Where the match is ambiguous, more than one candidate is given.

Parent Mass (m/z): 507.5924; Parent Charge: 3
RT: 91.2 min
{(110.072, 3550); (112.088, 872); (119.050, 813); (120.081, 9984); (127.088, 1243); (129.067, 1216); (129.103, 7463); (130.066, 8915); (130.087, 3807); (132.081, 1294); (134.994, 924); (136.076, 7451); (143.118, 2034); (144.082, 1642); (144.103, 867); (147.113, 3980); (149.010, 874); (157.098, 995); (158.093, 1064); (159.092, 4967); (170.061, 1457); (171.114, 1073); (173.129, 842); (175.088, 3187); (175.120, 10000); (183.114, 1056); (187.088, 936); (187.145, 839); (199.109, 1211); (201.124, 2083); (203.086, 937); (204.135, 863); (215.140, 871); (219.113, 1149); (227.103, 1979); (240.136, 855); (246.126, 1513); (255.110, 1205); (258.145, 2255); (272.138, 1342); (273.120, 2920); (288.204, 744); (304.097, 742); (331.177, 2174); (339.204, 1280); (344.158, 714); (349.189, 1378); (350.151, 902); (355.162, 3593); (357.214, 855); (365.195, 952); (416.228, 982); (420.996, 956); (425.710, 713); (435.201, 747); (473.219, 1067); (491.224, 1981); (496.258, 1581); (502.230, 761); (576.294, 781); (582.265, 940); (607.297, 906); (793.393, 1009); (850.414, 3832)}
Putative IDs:
#1 VGISWQPEQFW(+15.99)K (0.90)
Calculated mass: 1519.7460 Da | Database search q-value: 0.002 | Measured neutral mass: 1519.755 Da | Residues whose order the peaks leave open: V1-G2, I3-S4, W5-Q6, P7-Q9
Peak assignments: 120.081 = immonium F, 129.103 = a2, 130.087 = y1-NH3, 147.113 = y1, 157.098 = b2, 159.092 = immonium W, 240.136 = int GIS-H2O, 258.145 = int GIS, 331.177 = y2-H2O, 339.204 = b4-H2O, 349.189 = y2, 355.162 = int QPE, 357.214 = b4, 425.710 = y6 2+, 496.258 = y3, 502.230 = int PEQF, 850.414 = y6

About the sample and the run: Species in the dataset: Candidatus Kuenenia stuttgartensis and Candidatus Brocadia sapporoensis. Conditions of this sample: material: enrichment culture biomass. Protease for the digest: trypsin. Mass spectrometer Q Exactive, fragmentation HCD.